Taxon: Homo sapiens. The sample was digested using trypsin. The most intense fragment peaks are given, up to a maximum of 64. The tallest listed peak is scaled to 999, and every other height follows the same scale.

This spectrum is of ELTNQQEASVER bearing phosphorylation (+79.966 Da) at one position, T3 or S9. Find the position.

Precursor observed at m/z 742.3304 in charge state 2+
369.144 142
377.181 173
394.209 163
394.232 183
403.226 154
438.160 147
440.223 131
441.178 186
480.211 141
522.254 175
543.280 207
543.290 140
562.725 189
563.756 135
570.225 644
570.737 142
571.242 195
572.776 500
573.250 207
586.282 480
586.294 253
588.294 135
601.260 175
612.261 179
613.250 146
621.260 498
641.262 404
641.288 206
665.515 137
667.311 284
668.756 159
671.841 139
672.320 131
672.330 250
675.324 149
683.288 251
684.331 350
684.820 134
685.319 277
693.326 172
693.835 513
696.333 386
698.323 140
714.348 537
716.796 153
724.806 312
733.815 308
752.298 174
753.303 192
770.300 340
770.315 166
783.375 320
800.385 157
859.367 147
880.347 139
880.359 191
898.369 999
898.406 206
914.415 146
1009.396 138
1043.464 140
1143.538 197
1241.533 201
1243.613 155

The modification must be on S9, not on T3, to fit y_4 at 570.225, b_6 at 714.348 and y_7 at 898.369. Site: S9. Peptide: ELTNQQEAS(ph)VER.

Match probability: 99%
Explained peaks: 898.369 y_7, 570.225 y_4, 714.348 b_6, 621.260 y_10++, 586.282 b_5, 641.262 y_5, 696.333 b_6-H2O, 733.815 parent-NH3++, 672.330 y_6-H3PO4, 1241.533 y_10, 1143.538 y_10-H3PO4, 571.242 y_9++ iso1, 880.359 y_7-H2O, 441.178 y_7-NH3++, 612.261 y_10-H2O++, 752.298 y_6-H2O, 693.326 parent-H3PO4++, 770.315 y_6, 800.385 y_7-H3PO4, 403.226 y_3, 914.415 b_8, 570.737 y_9++, 543.290 y_5-H3PO4, 1009.396 y_8-NH3, 440.223 b_4-H2O